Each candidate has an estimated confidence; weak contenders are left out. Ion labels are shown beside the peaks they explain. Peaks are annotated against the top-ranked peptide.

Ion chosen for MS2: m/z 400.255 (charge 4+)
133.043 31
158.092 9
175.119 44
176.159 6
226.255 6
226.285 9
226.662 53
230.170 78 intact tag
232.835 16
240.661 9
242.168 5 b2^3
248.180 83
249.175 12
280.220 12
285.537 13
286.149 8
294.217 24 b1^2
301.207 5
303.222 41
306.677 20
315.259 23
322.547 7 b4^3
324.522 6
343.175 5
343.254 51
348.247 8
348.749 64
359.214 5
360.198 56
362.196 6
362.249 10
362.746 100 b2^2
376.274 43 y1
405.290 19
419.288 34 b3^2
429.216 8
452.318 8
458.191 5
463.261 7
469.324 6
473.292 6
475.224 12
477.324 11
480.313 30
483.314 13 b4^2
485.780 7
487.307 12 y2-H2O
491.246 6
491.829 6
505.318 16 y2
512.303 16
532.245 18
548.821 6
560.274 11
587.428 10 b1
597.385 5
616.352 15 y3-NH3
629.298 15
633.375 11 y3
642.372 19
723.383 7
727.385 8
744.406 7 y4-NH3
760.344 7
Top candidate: [TMT6plex]-K[TMT6plex]HLQQEK[TMT6plex]
Confidence in the match: almost certain, 99%
Formula: C63[13C]12H127N16[15N]3O18; Intensity explained: 31%; Cleavages seen: 6 of 6; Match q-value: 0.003; From protein: Outer dense fiber protein 2 (ODF2, Q5BJF6); Residues: 198-204; Neutral mass: 1596.991 Da; Stretches of unproven order: none

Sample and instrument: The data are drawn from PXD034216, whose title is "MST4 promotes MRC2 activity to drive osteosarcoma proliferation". The sample derives from Homo sapiens. Recorded for this sample: strain: SaOS-2; material: osteosarcoma cells; tmt mix: MST4 overexpression and empty vector control, three replicates each. Proteins were digested with trypsin. Data were collected with HCD fragmentation on Orbitrap Fusion.